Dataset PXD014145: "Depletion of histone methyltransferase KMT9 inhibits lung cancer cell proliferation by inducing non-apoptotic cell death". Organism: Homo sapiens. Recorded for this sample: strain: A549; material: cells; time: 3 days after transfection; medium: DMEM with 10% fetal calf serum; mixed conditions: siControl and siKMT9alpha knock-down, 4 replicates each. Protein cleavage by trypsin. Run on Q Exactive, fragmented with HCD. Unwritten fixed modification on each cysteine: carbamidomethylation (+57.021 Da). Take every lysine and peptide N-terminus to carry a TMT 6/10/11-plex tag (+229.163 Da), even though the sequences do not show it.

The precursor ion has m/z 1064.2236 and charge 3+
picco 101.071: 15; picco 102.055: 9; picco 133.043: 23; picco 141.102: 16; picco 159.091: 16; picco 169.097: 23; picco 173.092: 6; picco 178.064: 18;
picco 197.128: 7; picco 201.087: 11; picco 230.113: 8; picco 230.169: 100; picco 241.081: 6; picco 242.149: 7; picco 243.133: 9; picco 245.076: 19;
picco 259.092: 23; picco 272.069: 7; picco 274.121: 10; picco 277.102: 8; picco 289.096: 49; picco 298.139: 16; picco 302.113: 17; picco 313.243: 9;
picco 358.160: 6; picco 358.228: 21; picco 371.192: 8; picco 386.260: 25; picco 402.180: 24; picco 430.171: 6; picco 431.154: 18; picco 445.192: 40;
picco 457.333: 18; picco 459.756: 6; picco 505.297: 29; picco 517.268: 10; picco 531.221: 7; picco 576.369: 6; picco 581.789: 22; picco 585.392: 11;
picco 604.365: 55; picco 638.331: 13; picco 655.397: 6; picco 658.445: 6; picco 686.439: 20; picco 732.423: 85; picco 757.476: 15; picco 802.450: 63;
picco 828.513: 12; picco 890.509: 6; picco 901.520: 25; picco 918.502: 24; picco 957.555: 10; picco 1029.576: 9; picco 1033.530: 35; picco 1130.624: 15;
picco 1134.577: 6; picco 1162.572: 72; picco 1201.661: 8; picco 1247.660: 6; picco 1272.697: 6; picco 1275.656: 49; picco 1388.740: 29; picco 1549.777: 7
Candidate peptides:
1. QFVQWDELLCQLEAATQVKPAEE - confident
Modifications: only the fixed ones
Chemical formula: C137[13C]8H226N32[15N]2O44S
Precursor error: +2.1 ppm
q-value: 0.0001
Organism: Homo sapiens
Stretches of unproven order: C10-E13, P20-A21
Peak assignments: Imm-Q 101.071, Imm-E 102.055, Imm-C(cam) 133.043, internal PA-28 141.102, Imm-W 159.091, internal PA 169.097, internal AT 173.092, internal EA 201.087, internal TQ 230.113, cleaved tag 230.169, internal QL 242.149, internal EL 243.133, internal DE 245.076, y2-18 259.092, internal LC 274.121, y2 277.102, internal CQ 289.096, internal PAE 298.139, internal WD 302.113, internal DEL 358.160, b1 358.228, internal QLE 371.192, internal LCQ 402.180, internal QWD 430.171, internal WDE 431.154, y4 445.192, internal VK 457.333, b2 505.297, internal CQLE 531.221, a3 576.369, internal QVK 585.392, b3 604.365, internal KPAE 655.397, internal TQVK 686.439, b4 732.423, y5 802.450, a5 890.509, y6 901.520, b5 918.502, y7 1029.576, b6 1033.530, y8 1130.624, a7 1134.577, b7 1162.572, y9 1201.661, a8 1247.660, y10 1272.697, b8 1275.656, b9 1388.740